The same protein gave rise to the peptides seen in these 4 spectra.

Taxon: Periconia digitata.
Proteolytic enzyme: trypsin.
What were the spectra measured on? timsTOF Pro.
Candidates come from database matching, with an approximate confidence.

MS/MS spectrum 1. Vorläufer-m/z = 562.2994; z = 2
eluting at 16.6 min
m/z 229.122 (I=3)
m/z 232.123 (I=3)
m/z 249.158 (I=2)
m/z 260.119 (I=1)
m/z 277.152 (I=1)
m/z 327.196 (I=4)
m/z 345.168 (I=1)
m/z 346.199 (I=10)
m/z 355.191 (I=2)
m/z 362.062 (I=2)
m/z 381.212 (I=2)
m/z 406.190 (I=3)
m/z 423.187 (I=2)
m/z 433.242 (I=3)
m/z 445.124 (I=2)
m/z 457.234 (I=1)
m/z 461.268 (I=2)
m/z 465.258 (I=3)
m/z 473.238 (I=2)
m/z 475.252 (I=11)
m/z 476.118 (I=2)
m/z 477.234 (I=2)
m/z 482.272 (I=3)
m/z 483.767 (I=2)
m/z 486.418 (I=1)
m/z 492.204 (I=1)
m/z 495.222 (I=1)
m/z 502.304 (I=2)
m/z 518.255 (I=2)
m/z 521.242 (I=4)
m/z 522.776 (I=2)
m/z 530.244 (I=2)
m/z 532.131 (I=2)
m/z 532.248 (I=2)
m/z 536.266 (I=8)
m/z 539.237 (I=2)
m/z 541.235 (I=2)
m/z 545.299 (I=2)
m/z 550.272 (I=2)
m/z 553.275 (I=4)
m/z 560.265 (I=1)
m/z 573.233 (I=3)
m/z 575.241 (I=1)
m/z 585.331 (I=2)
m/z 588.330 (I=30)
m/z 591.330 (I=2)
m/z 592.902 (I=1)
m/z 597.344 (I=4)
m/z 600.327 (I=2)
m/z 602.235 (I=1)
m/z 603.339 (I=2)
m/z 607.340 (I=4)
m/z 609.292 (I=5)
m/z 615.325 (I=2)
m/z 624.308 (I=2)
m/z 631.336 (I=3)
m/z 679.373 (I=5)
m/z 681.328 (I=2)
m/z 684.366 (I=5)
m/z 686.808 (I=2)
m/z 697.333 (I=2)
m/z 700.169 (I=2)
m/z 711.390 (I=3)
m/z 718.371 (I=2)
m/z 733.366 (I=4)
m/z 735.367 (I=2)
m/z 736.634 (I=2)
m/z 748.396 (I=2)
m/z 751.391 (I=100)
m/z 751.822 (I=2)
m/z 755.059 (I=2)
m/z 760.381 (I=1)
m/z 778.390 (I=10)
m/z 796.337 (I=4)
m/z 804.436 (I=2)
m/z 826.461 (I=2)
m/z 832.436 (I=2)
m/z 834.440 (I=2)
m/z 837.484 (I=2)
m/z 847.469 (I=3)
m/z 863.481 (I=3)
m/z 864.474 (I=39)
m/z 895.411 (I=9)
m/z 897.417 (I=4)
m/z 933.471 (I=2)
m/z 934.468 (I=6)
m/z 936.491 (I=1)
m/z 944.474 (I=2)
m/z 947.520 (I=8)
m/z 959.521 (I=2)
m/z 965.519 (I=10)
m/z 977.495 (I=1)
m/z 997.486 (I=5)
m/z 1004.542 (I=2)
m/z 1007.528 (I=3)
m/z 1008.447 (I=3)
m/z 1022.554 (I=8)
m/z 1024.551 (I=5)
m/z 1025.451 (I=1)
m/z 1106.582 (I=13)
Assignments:
475.252 y4
588.330 y5 +L
751.391 y6 +Y
864.474 y7 +I
965.519 y8 +T
260.119 b3 +TGT
536.266 b5 +IY
778.390 b7 +LE
457.234 y4-18
947.520 y8-18
355.191 b4-18
518.255 b5-18
631.336 b6-18
760.381 b7-18
249.158 int IY-28
277.152 int IY
406.190 int YLE
Likeliest peptide: TGTIYLEAQK
ID confidence: 0.99

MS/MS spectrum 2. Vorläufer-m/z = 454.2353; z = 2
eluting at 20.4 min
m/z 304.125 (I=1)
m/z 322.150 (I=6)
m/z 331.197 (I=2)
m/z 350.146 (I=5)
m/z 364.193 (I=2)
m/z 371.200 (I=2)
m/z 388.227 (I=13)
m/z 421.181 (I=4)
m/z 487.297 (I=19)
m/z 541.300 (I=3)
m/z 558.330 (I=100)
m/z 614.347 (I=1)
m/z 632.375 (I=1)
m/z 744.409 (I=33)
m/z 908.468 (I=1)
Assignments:
388.227 y4
487.297 y5 +V
558.330 y6 +A
744.409 y7 +W
350.146 b2 +YW
421.181 b3 +A
371.200 y4-17
541.300 y6-17
364.193 y7-17^2+
322.150 a2
Likeliest peptide: YWAVGGVR
ID confidence: 0.99

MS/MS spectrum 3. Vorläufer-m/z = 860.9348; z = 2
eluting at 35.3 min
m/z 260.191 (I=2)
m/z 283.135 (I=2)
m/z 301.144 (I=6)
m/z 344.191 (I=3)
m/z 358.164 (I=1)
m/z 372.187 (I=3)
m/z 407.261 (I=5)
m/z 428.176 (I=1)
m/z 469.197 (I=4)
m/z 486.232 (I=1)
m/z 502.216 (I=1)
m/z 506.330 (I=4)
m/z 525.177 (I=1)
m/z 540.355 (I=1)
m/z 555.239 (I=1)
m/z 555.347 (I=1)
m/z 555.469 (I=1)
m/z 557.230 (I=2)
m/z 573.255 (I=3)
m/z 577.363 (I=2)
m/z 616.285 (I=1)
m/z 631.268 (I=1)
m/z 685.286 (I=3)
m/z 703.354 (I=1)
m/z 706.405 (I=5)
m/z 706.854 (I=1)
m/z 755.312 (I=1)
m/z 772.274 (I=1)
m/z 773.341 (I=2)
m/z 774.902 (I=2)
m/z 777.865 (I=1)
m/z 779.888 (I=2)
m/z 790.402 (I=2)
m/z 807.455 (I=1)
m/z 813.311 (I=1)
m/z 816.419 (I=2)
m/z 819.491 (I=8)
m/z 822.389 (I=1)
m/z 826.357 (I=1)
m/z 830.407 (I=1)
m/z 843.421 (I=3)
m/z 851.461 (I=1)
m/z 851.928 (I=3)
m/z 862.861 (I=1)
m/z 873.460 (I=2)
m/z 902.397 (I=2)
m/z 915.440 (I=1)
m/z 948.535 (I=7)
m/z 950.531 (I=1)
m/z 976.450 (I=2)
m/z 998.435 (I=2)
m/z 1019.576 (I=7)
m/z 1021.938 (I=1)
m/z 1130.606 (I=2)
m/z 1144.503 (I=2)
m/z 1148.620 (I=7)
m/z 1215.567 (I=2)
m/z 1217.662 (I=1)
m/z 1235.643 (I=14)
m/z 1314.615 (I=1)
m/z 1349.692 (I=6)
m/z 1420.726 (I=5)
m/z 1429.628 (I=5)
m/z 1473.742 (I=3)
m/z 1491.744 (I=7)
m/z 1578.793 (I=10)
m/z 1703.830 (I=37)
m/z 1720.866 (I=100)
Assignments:
260.191 y2 +LK
407.261 y3 +F
506.330 y4 +V
577.363 y5 +A
706.405 y6 +E
819.491 y7 +L
948.535 y8 +E
1019.576 y9 +A
1148.620 y10 +E
1235.643 y11 +S
1349.692 y12 +N
1420.726 y13 +A
1491.744 y14 +A
1578.793 y15 +S
301.144 b4
372.187 b5 +A
486.232 b6 +N
573.255 b7 +S
773.341 b9 +EA
902.397 b10 +E
1144.503 b12 +LE
1215.567 b13 +A
1314.615 b14 +V
1130.606 y10-18
1473.742 y14-18
816.419 y16-18^2+
283.135 b4-18
469.197 b6-17
555.239 b7-18
685.286 b8-17
998.435 b11-17
344.191 a5
851.928 precursor-18^2+
1720.866 precursor
Likeliest peptide: AASAANSEAELEAVFLK
ID confidence: 0.99

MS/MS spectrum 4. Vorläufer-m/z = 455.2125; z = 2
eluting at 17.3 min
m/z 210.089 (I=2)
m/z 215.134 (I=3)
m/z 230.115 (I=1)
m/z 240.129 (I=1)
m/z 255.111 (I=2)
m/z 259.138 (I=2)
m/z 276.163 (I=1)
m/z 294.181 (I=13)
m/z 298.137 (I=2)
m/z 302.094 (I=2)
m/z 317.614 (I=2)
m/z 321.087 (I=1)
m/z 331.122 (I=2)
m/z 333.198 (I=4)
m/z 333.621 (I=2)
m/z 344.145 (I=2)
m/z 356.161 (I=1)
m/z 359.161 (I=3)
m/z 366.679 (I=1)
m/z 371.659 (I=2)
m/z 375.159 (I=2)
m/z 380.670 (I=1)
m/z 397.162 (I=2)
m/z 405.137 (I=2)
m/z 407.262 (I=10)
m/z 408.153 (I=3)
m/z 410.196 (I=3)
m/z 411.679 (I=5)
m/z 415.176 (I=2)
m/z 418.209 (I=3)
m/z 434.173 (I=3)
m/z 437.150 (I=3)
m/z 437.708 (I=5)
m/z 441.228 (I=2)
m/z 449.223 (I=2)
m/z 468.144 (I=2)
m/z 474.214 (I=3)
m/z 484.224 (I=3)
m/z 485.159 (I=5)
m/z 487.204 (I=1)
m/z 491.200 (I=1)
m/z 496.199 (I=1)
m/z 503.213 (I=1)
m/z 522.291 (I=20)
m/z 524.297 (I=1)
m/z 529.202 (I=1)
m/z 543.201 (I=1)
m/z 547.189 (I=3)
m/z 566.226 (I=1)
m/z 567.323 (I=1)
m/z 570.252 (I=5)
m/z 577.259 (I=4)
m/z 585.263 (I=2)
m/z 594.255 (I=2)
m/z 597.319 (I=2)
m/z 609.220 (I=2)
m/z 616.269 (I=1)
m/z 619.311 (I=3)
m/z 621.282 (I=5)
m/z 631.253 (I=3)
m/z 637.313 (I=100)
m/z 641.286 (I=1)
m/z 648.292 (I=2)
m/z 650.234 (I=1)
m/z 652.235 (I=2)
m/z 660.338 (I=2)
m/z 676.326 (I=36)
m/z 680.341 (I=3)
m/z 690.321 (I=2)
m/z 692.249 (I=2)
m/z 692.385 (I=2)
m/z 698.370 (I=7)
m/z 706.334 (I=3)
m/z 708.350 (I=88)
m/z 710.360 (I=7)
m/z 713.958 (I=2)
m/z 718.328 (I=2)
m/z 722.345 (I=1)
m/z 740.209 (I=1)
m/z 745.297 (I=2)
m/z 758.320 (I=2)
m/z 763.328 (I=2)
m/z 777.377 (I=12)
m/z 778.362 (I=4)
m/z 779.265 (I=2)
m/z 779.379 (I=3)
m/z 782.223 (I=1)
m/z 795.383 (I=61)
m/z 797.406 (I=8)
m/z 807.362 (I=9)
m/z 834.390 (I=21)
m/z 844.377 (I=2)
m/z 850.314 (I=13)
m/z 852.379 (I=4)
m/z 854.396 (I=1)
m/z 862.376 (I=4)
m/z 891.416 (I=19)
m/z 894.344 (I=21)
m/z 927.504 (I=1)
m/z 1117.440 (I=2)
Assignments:
294.181 y2 +FK
407.262 y3 +I
522.291 y4 +D
637.313 y5 +D
708.350 y6 +A
795.383 y7 +S
616.269 b7
763.328 b8 +F
619.311 y5-18
777.377 y7-18
778.362 y7-17
834.390 y8-18
255.111 b4-18
485.159 b6-18
331.122 int GSAD
344.145 int DDI
Likeliest peptide: GGSADDIFK
ID confidence: 0.99

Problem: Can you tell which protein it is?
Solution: Xaa-Pro aminopeptidase (PDIGIT_LOCUS10314, A0A9W4XQR1).

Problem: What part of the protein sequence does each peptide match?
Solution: TGTIYLEAQK (36-45), AASAANSEAELEAVFLK (200-216), GGSADDIFK (332-340), YWAVGGVR (425-432).

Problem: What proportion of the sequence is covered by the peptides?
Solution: Sequence coverage: 44/463 residues, 10%.